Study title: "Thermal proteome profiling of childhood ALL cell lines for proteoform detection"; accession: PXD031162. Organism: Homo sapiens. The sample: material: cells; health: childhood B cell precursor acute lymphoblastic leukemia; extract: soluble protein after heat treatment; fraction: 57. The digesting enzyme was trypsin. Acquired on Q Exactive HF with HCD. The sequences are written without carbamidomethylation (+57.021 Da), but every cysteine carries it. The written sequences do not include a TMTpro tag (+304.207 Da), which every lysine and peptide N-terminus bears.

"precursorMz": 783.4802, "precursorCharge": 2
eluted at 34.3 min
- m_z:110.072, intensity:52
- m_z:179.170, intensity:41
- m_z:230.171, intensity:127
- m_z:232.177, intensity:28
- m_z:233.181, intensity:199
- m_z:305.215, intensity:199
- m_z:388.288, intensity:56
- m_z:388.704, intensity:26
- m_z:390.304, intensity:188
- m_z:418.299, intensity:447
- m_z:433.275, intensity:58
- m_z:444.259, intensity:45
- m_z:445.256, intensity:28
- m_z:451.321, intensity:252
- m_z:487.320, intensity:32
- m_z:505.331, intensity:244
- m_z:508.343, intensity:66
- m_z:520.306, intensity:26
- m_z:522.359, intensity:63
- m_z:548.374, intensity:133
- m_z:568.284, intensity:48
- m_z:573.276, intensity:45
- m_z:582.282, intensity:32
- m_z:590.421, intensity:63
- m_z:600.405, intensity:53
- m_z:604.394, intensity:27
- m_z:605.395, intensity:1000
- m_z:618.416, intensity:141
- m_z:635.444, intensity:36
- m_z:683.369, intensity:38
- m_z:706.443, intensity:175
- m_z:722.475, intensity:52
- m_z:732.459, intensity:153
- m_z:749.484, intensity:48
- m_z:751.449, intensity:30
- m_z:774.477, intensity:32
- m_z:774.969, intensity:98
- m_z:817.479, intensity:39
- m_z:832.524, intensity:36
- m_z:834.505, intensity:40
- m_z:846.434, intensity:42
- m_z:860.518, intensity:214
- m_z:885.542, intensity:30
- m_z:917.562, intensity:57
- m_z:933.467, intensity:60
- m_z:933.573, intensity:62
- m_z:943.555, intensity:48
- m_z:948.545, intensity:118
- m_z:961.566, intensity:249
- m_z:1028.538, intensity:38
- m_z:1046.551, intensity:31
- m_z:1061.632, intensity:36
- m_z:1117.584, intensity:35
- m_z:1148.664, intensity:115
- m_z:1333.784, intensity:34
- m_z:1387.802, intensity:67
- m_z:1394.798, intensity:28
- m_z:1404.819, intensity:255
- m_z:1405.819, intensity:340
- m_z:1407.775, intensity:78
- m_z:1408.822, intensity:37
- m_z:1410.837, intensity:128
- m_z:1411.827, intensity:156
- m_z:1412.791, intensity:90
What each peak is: y1 = 451.321, y2 = 508.343, y3 = 605.395, y4 = 706.443, y5 = 834.505, y6 = 948.545, y7 = 1061.632, y8 = 1148.664, b1 = 418.299, b2 = 505.331, b3 = 618.416, b4 = 732.459, b5 = 860.518, b6 = 961.566, y5-NH3 = 817.479, b2-H2O = 487.320, b3-H2O = 600.405, b6-H2O = 943.555, a1 = 390.304, a3 = 590.421, a5 = 832.524, a6 = 933.573, parent-H2O 2+ = 774.477, parent-NH3 2+ = 774.969, tag ion = 305.215
Candidate: ISINQTPGK
Reliability: near certain
Modified residues: only the fixed ones
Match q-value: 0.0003
Source protein: LIM domain only protein 7 (LMO7, Q8WWI1)
Protein's organism: Homo sapiens
Neutral mass: 1564.946 Da